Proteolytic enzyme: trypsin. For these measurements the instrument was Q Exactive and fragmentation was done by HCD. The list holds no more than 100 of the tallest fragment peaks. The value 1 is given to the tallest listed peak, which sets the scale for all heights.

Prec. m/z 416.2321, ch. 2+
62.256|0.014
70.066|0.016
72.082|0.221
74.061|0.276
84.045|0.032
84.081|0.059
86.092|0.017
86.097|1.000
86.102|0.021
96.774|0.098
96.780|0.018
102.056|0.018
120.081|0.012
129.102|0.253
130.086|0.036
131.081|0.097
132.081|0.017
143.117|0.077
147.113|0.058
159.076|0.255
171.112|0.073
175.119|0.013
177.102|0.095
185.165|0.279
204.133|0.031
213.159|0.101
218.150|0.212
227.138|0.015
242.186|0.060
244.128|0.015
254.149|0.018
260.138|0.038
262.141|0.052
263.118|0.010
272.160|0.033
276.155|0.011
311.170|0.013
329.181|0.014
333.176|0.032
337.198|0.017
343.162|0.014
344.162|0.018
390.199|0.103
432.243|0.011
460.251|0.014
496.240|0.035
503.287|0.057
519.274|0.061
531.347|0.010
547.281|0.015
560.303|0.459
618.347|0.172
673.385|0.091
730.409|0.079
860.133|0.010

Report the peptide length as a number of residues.
Residue count: 9.

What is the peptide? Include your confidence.
TGLGLGDAK
Probability correct: 0.99

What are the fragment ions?
- 74.06: a1
- 84.08: K-NH3 immonium
- 86.10: L/I immonium
- 129.10: y1-H2O
- 130.09: y1-NH3
- 131.08: a2
- 143.12: internal GL-CO
- 147.11: y1
- 159.08: b2
- 171.11: internal GL
- 218.15: y2
- 254.15: b3-H2O
- 272.16: b3
- 311.17: b4-H2O
- 329.18: b4
- 333.18: y3
- 337.20: y7++
- 343.16: internal GLGD
- 390.20: y4
- 503.29: y5
- 560.30: y6
- 673.39: y7
- 730.41: y8

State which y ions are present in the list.
y1, y2, y3, y4, y5, y6, y7 and y8.

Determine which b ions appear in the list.
b2, b3 and b4.